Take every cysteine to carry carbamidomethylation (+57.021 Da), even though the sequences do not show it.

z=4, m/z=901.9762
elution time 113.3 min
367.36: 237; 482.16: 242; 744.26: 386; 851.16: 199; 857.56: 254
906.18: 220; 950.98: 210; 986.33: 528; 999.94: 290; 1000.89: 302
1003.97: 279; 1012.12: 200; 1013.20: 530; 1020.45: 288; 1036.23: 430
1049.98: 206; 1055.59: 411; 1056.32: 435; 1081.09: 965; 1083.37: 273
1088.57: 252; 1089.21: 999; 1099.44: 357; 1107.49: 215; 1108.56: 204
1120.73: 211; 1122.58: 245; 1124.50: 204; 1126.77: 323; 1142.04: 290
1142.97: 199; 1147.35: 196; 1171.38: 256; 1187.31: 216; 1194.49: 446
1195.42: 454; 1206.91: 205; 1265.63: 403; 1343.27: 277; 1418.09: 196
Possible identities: {"DLIVEAINKAGYEGKIKIGLDVASSEFYVDGKY": "99%"}
Modifications: none
Mass error: +1.2 ppm
Intensity explained: 29%
Backbone bonds with an ion: 12 of 32
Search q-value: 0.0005
Source protein: Enolase 1-1 (eno101, P40370)
Species: Schizosaccharomyces pombe
Order not shown by the fragments: D1-I3, E5-G11, Y12-V22, E26-F27, Y28-V29
Peak labels: 367.36: y3 | 482.16: y4 | 744.26: y6 | 1020.45: y8 | 1055.59: y29+++ | 1088.57: y30+++ | 1099.44: b31+++ | 1107.49: y9 | 1124.50: b11 | 1142.04: b32+++ | 1194.49: y10 | 1265.63: y11

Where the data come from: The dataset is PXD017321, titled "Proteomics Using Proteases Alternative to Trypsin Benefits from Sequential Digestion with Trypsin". Sample source (organism): Schizosaccharomyces pombe OY26. Sample details: strain: oy26; material: whole cell lysate; extract: in-gel digest with AspN. Cleavage enzyme: Asp-N. The peptide ions were fragmented by CID; the mass spectrometer was LTQ Orbitrap Elite. Fragments were measured at unit resolution, so match them within 0.5 m/z.